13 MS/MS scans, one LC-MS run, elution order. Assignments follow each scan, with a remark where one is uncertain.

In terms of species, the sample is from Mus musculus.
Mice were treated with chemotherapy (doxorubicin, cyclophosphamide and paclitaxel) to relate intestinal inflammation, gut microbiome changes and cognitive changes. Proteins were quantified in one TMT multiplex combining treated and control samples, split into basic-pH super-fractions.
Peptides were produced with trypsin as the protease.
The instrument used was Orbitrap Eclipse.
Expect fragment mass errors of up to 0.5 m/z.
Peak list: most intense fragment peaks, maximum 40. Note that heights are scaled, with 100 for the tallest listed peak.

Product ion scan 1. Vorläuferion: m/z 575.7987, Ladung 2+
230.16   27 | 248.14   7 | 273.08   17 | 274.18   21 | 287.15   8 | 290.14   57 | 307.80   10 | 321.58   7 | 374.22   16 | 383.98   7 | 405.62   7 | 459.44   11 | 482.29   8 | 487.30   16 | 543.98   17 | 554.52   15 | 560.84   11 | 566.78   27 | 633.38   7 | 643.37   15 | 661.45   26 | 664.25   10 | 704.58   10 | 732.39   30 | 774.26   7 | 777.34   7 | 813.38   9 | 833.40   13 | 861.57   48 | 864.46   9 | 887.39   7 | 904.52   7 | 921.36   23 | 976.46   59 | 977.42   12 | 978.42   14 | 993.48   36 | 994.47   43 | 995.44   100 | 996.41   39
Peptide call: [+229.1629]-GSLSSAEDR
Confidence in the match: firm, 99%
Fragment ions:
mz,ion
976.46,b8
290.14,y2
861.57,b7
732.39,b6
566.78,precursor-H2O++
661.45,b5
273.08,y2-NH3
487.30,b3
374.22,b2
643.37,b5-H2O
977.42,b8 13C
459.44,a3
664.25,y6
864.46,y8
287.15,b1
633.38,a5
777.34,y7

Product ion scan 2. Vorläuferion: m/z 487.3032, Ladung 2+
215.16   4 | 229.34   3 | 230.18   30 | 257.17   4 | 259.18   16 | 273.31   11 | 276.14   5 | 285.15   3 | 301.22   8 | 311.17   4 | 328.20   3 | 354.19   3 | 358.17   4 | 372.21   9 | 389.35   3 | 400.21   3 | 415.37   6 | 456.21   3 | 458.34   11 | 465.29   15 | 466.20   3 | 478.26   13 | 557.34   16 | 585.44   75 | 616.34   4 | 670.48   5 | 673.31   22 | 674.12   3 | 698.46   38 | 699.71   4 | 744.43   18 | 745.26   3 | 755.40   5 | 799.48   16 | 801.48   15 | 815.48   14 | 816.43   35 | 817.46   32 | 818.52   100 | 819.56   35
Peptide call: [+229.1629]-AGGAVLTR
Confidence in the match: firm, 99%
Fragment ions:
mz,ion
585.44,b5
698.46,b6
673.31,y7
799.48,b7
557.34,a5
259.18,y2-NH3
478.26,precursor-H2O++
458.34,a4
273.31,a1
372.21,y3-NH3
301.22,b1
415.37,b3
276.14,y2
670.48,a6
358.17,b2
616.34,y6
674.12,y7 13C
389.35,y3

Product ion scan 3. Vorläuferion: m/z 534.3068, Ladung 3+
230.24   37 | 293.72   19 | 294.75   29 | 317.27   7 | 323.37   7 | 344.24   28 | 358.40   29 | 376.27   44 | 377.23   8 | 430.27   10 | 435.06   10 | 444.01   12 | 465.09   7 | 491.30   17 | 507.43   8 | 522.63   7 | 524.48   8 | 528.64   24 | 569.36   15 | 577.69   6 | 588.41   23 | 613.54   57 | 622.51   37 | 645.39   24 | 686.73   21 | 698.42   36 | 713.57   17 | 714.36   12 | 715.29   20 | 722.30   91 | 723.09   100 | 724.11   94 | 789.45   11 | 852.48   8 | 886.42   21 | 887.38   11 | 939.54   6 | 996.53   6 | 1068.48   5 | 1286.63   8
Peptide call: [+229.1629]-SLREPGSGPDK[+229.1629]
Confidence in the match: firm, 99%
Fragment ions:
mz,ion
613.54,b10++
376.27,y1
698.42,b4-NH3
294.75,y3++
528.64,precursor-H2O+++
645.39,y4
588.41,y3
886.42,y7
715.29,b4 or y5-NH3
293.72,b3++
491.30,y2
569.36,b3-NH3
444.01,y7++
789.45,y6
887.38,y7 13C
430.27,b2
507.43,b8++
377.23,y1 13C
852.48,b6-NH3
317.27,b1
323.37,y4++
996.53,b8-NH3
939.54,b7-NH3

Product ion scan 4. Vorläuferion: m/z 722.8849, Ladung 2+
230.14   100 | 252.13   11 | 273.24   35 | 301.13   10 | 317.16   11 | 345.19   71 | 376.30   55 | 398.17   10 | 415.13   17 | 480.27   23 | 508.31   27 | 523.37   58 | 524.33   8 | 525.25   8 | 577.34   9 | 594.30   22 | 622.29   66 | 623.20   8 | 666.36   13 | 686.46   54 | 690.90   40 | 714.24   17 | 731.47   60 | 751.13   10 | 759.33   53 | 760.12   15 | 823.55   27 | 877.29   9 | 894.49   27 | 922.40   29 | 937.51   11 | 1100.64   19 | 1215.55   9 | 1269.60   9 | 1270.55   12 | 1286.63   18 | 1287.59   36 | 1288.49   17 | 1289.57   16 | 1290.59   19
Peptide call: [+229.1629]-DYNHYFK[+229.1629]
Confidence in the match: firm, 99%
Fragment ions:
mz,ion
345.19,b1
622.29,b3
523.37,y2
376.30,y1
686.46,y3
759.33,b4
922.40,b5
508.31,b2
894.49,a5
823.55,y4
480.27,a2
594.30,a3
1100.64,y6
714.24,precursor-H2O++
317.16,a1
937.51,y5
524.33,y2 13C
623.20,b3 13C

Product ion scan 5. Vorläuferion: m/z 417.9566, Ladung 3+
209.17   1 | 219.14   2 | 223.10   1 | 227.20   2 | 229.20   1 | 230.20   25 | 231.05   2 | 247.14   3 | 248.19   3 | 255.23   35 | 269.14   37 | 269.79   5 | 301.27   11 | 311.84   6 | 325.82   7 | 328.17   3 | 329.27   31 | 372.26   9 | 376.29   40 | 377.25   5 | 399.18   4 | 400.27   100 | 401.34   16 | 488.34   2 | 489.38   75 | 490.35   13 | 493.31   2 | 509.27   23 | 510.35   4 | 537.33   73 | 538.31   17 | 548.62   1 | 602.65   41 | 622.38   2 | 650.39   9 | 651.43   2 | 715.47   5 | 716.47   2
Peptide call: [+229.1629]-VAHLILK[+229.1629]
Confidence in the match: firm, 99%
Fragment ions:
mz,ion
400.27,b2
489.38,y2
537.33,b3
376.29,y1
269.14,b3++
329.27,b1
509.27,a3
538.31,b3 13C
401.34,b2 13C
490.35,y2 13C
301.27,a1
650.39,b4
372.26,a2
325.82,b4++
715.47,y4
377.25,y1 13C
716.47,y4 13C
651.43,b4 13C

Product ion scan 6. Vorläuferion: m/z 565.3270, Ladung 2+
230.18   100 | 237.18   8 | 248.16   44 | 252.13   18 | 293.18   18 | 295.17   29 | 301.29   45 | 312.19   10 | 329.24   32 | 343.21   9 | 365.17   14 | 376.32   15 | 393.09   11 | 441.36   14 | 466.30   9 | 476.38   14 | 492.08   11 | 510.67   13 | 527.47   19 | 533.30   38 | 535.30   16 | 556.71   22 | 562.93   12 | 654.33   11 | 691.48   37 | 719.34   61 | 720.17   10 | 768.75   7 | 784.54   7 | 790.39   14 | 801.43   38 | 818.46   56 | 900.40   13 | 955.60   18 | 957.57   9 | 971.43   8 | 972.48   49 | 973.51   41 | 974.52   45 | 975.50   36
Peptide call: [+229.1629]-VFGWVHR
Confidence in the match: firm, 99%
Fragment ions:
mz,ion
719.34,b4
818.46,b5
301.29,a1
533.30,b3
801.43,y6
329.24,b1
295.17,y2-NH3
955.60,b6
476.38,b2
654.33,y5
312.19,y2
720.17,b4 13C
784.54,y6-NH3

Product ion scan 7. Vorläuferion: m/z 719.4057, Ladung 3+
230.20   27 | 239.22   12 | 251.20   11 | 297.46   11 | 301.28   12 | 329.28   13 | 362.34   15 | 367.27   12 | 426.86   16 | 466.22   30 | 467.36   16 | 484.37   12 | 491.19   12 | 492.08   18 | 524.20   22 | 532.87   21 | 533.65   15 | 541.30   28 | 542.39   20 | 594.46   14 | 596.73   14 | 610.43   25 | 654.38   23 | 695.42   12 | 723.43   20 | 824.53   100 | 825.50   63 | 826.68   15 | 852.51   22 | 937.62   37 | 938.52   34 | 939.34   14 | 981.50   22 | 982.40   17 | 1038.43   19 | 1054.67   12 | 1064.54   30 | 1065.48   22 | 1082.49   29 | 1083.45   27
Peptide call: [+229.1629]-VHQEEETHLGILGPVIR
Confidence in the match: firm, 99%
Fragment ions:
mz,ion
824.53,y8
825.50,y8 13C
937.62,y9
466.22,b2
1064.54,b7-H2O
1082.49,b7
541.30,y5
610.43,b8++
654.38,y6
981.50,b6
852.51,b5
723.43,b4
982.40,b6 13C
426.86,b5++
362.34,b4++
594.46,b3
329.28,b1
484.37,y4
695.42,b10++ or a4
491.19,b6++
301.28,a1

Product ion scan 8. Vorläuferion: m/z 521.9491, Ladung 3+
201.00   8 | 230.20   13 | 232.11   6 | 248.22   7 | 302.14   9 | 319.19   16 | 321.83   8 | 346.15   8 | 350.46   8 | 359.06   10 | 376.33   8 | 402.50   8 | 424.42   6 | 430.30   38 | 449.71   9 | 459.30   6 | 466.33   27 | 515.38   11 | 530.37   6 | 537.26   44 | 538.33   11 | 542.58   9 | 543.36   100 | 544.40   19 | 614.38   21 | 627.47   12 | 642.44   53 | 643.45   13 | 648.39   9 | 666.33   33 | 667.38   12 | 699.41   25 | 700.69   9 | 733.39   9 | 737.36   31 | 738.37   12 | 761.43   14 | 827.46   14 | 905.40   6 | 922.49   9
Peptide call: [+229.1629]-EALVGQAEAFSGR
Confidence in the match: firm, 99%
Fragment ions:
mz,ion
543.36,b3
642.44,b4
537.26,y5
430.30,b2
666.33,y6
737.36,y7
466.33,y4
699.41,b5
614.38,a4 or b10-H2O++
544.40,b3 13C
319.19,y3
827.46,b6
643.45,b4 13C
738.37,y7 13C
667.38,y6 13C
538.33,y5 13C
515.38,a3
449.71,b7++
922.49,y9
302.14,y3-NH3
321.83,b4++
424.42,y8-H2O++
905.40,y9-NH3
232.11,y2

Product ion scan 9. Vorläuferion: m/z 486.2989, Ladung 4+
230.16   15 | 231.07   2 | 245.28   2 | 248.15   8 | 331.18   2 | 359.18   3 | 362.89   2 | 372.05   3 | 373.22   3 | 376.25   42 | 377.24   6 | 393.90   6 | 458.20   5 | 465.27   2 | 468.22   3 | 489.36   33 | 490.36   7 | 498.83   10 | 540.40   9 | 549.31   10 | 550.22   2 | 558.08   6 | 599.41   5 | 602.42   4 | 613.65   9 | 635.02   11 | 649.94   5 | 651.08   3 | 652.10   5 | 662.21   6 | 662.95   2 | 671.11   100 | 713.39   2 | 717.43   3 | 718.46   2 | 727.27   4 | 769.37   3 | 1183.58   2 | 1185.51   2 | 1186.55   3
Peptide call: [+229.1629]-EVATRPLTQDLLK[+229.1629]
Confidence in the match: firm, 99%
Fragment ions:
mz,ion
671.11,b10++
376.25,y1
489.36,y2
498.83,b7++
549.31,b8++
540.40,b8-H2O++
613.65,b9++
490.36,y2 13C
377.24,y1 13C
393.90,b5++
458.20,b2
602.42,y3
769.37,b5-NH3
717.43,y4
331.18,a1

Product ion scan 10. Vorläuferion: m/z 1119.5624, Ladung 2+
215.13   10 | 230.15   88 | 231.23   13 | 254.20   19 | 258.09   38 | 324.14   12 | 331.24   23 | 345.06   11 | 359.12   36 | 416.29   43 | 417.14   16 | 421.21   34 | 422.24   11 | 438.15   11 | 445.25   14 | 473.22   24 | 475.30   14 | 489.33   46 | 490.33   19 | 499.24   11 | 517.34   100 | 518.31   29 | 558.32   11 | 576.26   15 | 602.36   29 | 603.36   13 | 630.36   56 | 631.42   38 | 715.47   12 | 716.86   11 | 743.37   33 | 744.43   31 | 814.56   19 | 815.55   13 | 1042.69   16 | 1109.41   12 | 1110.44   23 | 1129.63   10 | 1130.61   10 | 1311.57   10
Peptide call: [+229.1629]-EGTILANNSPC[+57.0215]YITGWGR
Confidence in the match: firm, 99%
Fragment ions:
mz,ion
517.34,b3
630.36,b4
489.33,a3
416.29,b2
359.12,b1
743.37,b5
602.36,a4
518.31,b3 13C
331.24,a1
1110.44,precursor-H2O++
814.56,b6
417.14,b2 13C
1042.69,b8
576.26,y5
475.30,y4
815.55,b6 13C
1109.41,y9
715.47,a5
499.24,b3-H2O
558.32,y5-H2O
215.13,y2-NH3
1129.63,b9

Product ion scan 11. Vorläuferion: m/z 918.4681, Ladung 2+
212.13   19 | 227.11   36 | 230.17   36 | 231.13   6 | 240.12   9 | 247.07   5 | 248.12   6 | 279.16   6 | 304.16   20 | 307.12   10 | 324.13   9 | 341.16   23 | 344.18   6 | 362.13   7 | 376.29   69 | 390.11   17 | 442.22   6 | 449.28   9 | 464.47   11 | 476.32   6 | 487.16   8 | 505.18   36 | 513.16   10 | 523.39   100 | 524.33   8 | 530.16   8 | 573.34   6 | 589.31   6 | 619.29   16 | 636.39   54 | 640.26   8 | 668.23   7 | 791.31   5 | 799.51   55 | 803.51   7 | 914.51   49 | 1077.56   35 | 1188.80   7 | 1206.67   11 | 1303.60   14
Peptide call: [+42.0106]-M[+15.9949]EGTSVGEPTQVVSK[+229.1629]
Confidence in the match: tentative, 45%
Fragment ions:
mz,ion
376.29,y1
449.28,a4

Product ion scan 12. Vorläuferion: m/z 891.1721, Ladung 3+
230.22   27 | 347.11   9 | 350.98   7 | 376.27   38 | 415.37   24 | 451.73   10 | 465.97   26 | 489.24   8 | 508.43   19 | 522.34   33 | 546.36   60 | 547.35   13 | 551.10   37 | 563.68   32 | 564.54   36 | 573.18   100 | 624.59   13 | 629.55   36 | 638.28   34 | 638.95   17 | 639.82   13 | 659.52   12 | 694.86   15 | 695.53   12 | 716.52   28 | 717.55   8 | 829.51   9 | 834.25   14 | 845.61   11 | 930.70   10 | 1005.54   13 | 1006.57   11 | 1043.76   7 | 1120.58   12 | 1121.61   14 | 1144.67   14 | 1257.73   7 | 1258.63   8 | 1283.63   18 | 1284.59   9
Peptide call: [+229.1629]-K[+229.1629]IETITMIYDC[+57.0215]EGLGLK[+229.1629]
Confidence in the match: firm, 99%
Fragment ions:
mz,ion
573.18,b6++
546.36,y3
376.27,y1
638.28,b7++
522.34,b5++
716.52,y5
465.97,b4++
415.37,b3++
1283.63,y9
694.86,b8++
834.25,b10++
1144.67,b6
547.35,y3 13C
1005.54,y7
1120.58,y8
659.52,y4
845.61,y6
930.70,b4
1284.59,y9 13C
829.51,b3
717.55,y5 13C
489.24,y2
350.98,b2++
1257.73,b7-H2O
1043.76,b5

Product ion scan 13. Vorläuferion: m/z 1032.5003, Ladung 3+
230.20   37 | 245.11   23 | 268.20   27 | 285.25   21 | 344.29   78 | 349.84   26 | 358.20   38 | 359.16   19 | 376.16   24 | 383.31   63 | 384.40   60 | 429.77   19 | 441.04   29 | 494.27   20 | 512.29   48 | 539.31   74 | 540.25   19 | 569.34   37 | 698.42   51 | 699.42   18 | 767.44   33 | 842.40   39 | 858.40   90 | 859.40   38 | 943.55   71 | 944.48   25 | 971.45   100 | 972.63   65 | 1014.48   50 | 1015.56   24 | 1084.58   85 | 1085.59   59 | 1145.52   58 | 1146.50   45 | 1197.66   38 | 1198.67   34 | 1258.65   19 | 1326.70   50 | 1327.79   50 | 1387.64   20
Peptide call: [+229.1629]-NPQEC[+57.0215]LLLEPGLDEIMATSTDYNSR
Confidence in the match: firm, 99%
Fragment ions:
mz,ion
971.45,b6
858.40,b5
1084.58,b7
344.29,b1
539.31,y4
943.55,y8
972.63,b6 13C
1085.59,b7 13C
1145.52,y10
698.42,b4
1014.48,y9
1326.70,b9
1146.50,y10 13C
842.40,y7
1197.66,b8
859.40,b5 13C
569.34,b3
1198.67,b8 13C
349.84,b4++
944.48,y8 13C
376.16,y3
1015.56,y9 13C
245.11,y2-NH3
285.25,b3++
1387.64,y12
540.25,y4 13C
429.77,b5++
1258.65,y11
699.42,b4 13C